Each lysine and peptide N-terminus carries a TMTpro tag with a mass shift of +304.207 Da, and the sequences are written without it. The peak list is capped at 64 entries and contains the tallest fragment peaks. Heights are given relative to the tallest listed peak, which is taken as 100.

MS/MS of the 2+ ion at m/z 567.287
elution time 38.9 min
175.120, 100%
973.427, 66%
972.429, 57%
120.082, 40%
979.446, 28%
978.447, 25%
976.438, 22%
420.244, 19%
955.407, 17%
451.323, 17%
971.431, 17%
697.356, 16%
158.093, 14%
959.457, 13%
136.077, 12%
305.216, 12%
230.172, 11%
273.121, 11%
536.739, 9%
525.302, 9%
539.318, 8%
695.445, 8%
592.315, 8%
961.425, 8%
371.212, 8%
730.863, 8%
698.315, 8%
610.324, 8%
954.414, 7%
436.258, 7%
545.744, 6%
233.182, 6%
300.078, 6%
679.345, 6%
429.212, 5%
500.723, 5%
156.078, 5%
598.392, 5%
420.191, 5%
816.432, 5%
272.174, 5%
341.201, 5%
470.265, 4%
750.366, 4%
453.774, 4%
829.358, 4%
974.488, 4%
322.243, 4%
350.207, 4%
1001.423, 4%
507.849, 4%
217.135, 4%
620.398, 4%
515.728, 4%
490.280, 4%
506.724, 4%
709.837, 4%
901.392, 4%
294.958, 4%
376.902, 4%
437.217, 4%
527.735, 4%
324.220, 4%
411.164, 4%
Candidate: MSSSFDR
ID confidence: 0.90
Mods: only the fixed ones
Molecular formula: C41[13C]7H77N11[15N]2O16S
Calculated mass: 1132.5507 Da
Share of listed intensity explained: 34%
Protein: Myelin expression factor 2 (Myef2, Q8C854)
Position in protein: 471-477
Organism: Mus musculus
Neutral mass: 1132.559 Da
Marked peaks: y1 = 175.120, y3 = 437.217, y6 = 698.315, b1 = 436.258, b3 = 610.324, b4 = 697.356, b6 = 959.457, y1-NH3 = 158.093, y2-NH3 = 273.121, y3-NH3 = 420.191, b3-H2O = 592.315, b4-H2O = 679.345, immonium F = 120.082, intact tag = 305.216

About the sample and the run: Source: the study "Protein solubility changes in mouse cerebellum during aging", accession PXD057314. The sample was prepared from Mus musculus. Sample details: run type: fraction series; material: cerebellum; fraction: 64. The proteins had been digested by trypsin. Instrument: Orbitrap Exploris 480; fragmentation: HCD.